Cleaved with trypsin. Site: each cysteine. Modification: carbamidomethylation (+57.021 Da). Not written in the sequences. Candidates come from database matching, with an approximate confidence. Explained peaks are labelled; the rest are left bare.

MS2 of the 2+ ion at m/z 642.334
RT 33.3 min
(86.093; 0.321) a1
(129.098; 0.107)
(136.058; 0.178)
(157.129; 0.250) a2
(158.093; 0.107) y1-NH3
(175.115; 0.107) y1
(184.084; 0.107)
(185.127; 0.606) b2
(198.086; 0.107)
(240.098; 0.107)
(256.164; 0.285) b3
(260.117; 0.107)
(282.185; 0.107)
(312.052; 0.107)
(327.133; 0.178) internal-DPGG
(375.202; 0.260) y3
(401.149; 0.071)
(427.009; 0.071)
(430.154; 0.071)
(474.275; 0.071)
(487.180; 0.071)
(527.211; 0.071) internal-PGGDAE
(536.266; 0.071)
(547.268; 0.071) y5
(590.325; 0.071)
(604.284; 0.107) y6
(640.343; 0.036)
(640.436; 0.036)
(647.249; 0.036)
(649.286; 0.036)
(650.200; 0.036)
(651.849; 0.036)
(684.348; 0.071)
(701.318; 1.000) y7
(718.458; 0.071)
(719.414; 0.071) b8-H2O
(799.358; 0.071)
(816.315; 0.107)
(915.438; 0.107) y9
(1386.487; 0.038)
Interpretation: LAALVDPGGDAER
Match probability: 99%
Not ruled out: none
Molecular formula: C54H90N16O20; Share of listed intensity explained: 64%; Backbone bonds with an ion: 8 of 12; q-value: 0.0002; Precursor neutral mass: 1282.653 Da